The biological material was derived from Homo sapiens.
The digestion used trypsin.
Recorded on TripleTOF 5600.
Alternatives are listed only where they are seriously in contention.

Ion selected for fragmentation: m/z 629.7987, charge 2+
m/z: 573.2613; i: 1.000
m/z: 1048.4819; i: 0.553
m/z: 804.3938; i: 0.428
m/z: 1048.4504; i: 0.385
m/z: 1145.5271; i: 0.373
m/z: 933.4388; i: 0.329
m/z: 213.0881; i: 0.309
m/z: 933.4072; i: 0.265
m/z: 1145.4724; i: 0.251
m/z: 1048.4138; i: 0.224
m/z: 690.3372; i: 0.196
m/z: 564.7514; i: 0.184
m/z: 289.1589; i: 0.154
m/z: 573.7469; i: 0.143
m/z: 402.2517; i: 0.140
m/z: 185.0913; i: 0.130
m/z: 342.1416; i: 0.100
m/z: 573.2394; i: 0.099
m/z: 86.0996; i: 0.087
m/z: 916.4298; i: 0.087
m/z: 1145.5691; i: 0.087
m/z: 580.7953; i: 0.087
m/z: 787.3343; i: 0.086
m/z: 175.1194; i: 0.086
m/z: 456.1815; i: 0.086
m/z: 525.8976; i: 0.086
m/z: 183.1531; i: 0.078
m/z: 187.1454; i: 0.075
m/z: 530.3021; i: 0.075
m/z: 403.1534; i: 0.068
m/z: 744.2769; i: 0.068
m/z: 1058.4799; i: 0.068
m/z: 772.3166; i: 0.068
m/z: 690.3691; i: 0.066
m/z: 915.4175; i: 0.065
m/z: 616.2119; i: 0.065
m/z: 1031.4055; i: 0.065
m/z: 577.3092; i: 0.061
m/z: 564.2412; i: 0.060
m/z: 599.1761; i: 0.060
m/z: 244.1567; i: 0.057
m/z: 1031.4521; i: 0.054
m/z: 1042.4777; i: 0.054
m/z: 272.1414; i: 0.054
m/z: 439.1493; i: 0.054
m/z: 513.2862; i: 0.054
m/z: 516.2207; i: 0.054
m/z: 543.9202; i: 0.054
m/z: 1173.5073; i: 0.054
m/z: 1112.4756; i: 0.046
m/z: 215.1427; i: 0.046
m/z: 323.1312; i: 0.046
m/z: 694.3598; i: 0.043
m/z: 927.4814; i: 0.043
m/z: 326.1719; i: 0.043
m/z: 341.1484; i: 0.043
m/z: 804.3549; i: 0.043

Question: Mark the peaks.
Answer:
175.1194: y1 +R
289.1589: y2 +N
402.2517: y3 +I
530.3021: y4 +Q
690.3372: y5 +C[Carbamidomethyl]
804.3938: y6 +N
933.4072: y7 +E
1048.4504: y8 +D
573.2613: y9²⁺ +P
326.1719: b3 +IPD
513.2862: y4-NH3
915.4175: y7-H2O
1031.4055: y8-NH3
516.2207: y8-NH3²⁺
564.2412: y9-H2O²⁺
564.7514: y9-NH3²⁺
185.0913: int. PD-CO
213.0881: int. PD

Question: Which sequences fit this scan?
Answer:
1. IPDENC[Carbamidomethyl]QINR - very strong

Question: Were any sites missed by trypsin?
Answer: The peptide contains none.

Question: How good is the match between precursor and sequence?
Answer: Against the calculated m/z of 629.7959, the error is +4.5 ppm.